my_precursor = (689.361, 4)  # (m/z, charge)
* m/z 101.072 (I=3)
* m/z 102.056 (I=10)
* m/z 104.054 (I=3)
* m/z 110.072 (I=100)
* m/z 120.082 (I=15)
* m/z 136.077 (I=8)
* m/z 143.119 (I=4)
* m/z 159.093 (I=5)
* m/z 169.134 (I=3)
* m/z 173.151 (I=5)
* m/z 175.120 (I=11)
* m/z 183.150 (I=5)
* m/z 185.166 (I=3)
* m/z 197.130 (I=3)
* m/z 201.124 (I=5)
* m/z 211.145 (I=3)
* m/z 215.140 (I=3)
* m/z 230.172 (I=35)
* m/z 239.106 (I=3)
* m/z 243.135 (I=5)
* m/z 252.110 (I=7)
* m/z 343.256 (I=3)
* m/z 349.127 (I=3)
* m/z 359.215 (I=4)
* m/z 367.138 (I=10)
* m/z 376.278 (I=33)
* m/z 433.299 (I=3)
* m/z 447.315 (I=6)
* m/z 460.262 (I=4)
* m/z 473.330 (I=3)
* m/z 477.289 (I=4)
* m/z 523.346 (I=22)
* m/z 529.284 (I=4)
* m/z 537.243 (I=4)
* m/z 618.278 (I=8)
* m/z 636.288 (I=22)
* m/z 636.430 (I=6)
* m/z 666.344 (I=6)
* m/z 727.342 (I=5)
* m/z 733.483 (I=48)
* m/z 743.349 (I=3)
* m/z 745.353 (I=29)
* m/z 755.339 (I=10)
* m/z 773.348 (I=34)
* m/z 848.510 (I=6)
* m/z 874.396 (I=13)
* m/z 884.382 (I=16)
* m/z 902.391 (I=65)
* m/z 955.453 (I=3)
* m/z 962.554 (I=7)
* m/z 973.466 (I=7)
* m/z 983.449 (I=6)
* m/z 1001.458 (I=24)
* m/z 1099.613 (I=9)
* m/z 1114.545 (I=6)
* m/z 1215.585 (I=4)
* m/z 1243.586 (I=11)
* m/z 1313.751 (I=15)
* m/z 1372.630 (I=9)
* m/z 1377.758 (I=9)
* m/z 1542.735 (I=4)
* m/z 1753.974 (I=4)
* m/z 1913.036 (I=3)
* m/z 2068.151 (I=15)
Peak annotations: imm. E = 102.056, imm. H = 110.072, imm. F = 120.082, internal-PL-CO = 183.150, internal-PL = 211.145, internal-LE-CO = 215.140, cleaved tag = 230.172, internal-LE = 243.135, internal-HN = 252.110, b_1+ = 359.215, internal-HND = 367.138, y_1+ = 376.278, b_2+ = 460.262, y_2+ = 523.346, y_3+ = 636.430, y_4+ = 733.483, a_4+ = 745.353, b_4-H2O+ = 755.339, b_4+ = 773.348, y_5+ = 848.510, a_5+ = 874.396, b_5-H2O+ = 884.382, b_5+ = 902.391, y_6+ = 962.554, a_6+ = 973.466, b_6-H2O+ = 983.449, b_6+ = 1001.458, y_7+ = 1099.613, b_7+ = 1114.545, a_8+ = 1215.585, b_8+ = 1243.586, b_9+ = 1372.630, b_11+ = 1542.735, y_13+ = 1753.974
Peptide call: (+229.16)-ETC(+57.02)H(+15.99)EVLEELGLHNDPLFK(+229.16)
P(correct): 0.40
Other candidates: something else 0.60
Neutral mass: 2753.415 Da

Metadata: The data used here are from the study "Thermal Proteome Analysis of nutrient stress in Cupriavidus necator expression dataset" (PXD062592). The sample material stems from Cupriavidus necator H16. enzyme=trypsin. Acquired on Q Exactive. The peak lists were processed by MaxQuant, which moves fragments of known charge to their 1+ m/z.